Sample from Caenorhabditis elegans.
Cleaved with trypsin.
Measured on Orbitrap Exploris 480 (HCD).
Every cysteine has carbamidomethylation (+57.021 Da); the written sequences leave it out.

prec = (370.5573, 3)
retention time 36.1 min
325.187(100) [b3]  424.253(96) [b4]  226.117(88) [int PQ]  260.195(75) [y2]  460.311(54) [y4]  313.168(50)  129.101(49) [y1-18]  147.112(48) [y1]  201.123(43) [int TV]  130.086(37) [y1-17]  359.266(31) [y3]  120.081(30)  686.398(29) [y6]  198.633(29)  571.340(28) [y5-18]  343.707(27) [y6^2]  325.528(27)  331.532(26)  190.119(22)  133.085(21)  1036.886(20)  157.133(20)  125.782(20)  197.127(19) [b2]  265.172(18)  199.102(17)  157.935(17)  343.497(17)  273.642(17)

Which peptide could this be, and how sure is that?
VPQVPETVLK (secure)

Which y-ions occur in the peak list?
y1, y2, y3, y4 and y6.